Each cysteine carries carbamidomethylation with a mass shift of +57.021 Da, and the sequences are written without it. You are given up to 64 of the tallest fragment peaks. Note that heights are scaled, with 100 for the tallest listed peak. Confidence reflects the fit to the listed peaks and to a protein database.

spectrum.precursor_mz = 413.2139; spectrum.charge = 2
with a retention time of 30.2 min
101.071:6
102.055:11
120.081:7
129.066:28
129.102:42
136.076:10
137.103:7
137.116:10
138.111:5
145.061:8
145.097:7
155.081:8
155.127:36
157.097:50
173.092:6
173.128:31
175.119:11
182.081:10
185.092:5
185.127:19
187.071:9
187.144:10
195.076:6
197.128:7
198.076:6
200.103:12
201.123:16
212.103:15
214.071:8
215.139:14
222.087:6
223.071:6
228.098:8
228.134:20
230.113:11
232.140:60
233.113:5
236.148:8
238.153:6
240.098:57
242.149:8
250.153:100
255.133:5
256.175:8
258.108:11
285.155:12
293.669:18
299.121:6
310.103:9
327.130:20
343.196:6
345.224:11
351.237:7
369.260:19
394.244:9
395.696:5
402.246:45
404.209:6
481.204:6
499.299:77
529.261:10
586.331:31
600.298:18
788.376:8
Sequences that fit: {"(-17.03)-QQSPGLGR": "99%"}
Calculated monoisotopic mass: 824.4141 Da | Observed mass: 824.413 Da | Stretches of unproven order: Q1-Q2
Annotation: {"101.071": "Imm-Q", "155.081": "internal PG", "157.097": "internal SP-CO", "175.119": "y1+", "185.092": "internal SP", "212.103": "a2+", "222.087": "b2-H2O+", "223.071": "b2-NH3+", "228.134": "internal GLG", "232.140": "y2+", "240.098": "b2+", "250.153": "y5++", "285.155": "y6-NH3++", "293.669": "y6++", "310.103": "b3-NH3+", "327.130": "b3+", "345.224": "y3+", "402.246": "y4+", "404.209": "prec-H2O++", "481.204": "b5+", "499.299": "y5+", "586.331": "y6+"}

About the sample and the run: Source organism: Homo sapiens. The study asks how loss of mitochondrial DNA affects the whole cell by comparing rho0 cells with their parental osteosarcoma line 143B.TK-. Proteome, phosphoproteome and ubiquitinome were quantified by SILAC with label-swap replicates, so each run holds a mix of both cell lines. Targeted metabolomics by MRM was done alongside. Sample conditions: material: cells; strain: 143B.TK- and its rho0 derivative (mixed); method: SILAC labelling, Q Exactive; silac mix: rho0 cells versus parental 143B.TK- cells. Proteolysis was carried out with trypsin. The experiment used HCD for fragmentation.